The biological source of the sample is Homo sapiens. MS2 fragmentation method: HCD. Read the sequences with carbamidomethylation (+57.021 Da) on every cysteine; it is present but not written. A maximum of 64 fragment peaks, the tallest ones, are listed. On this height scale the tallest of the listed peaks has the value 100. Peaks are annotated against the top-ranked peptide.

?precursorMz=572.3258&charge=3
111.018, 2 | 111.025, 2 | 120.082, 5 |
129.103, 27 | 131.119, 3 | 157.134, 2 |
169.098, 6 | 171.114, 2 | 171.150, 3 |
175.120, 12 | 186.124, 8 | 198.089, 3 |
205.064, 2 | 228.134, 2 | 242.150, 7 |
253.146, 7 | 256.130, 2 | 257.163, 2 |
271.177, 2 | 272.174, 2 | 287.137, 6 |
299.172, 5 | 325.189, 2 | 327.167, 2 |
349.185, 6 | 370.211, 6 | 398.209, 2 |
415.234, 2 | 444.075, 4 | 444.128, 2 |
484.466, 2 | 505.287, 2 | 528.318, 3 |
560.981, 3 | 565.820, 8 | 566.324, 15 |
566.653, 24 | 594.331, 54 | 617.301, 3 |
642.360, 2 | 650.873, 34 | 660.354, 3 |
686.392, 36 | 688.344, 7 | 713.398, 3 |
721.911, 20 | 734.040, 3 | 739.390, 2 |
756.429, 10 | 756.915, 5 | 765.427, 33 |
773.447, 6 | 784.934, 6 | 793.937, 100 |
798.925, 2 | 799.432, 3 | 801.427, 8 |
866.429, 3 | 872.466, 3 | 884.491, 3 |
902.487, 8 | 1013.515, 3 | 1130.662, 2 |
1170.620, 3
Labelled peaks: 169.098 [b2-NH3]; 171.114 [int(LG)]; 175.120 [y1]; 186.124 [b2]; 228.134 [int(LGG)]; 242.150 [int(ALG)]; 253.146 [y4++]; 256.130 [b3-NH3]; 287.137 [int(GSAA)]; 299.172 [int(ALGG)]; 327.167 [b4-NH3]; 349.185 [y3]; 398.209 [b5-NH3]; 415.234 [b5]; 505.287 [y4]; 528.318 [b6]; 565.820 [y11++]; 566.324 [parent-H2O+++]; 566.653 [parent-NH3+++]; 594.331 [y12++]; 617.301 [y5-NH3]; 642.360 [b8]; 650.873 [y13++]; 686.392 [y14++]; 688.344 [y6-NH3]; 713.398 [b9]; 721.911 [y15++]; 756.429 [y16-H2O++]; 756.915 [y16-NH3++]; 765.427 [y16++]; 784.934 [y17-H2O++]; 793.937 [y17++]; 801.427 [y7-NH3]; 872.466 [y8-NH3]; 1170.620 [y12-NH3]
Proposed sequence: KGSAALGGALALAERSSR - secure
Chemical formula: C71H127N25O24
Theoretical neutral mass: 1713.9486 Da
Cleavages seen: 12 of 17
Protein: Mitotic-spindle organizing protein 2B (MZT2B, Q6NZ67)
Position in protein: 110-127
Protein's organism: Homo sapiens
Observed mass: 1713.956 Da
Residues the ladder does not order: L10-E14